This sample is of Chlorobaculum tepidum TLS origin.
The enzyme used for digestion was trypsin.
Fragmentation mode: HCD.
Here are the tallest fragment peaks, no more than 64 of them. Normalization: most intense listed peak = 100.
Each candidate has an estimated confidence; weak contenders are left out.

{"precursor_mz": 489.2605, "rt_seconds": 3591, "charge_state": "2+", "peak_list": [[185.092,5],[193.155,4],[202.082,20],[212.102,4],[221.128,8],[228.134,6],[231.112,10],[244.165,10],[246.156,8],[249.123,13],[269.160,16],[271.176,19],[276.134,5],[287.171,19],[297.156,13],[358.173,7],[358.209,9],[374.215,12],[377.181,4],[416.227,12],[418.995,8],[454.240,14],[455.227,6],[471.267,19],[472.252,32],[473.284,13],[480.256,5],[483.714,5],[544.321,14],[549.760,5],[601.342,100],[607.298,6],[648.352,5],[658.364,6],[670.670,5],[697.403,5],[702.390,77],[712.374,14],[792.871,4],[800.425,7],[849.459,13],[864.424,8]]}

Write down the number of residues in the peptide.
It contains 10 residues.

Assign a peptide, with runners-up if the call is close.
GAFTGAVQAR (secure, 99%)

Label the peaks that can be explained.
ion	m/z
y6	601.342
y7	702.390
y5	544.321
y8	849.459
y4	473.284
FT internal	249.123
y8-H2O++	416.227
y3	374.215
FT-H2O internal	231.112
FT-CO internal	221.128
y2	246.156
VQ internal	228.134
precursor-H2O++	480.256
b3	276.134
b4	377.181

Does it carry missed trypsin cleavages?
None.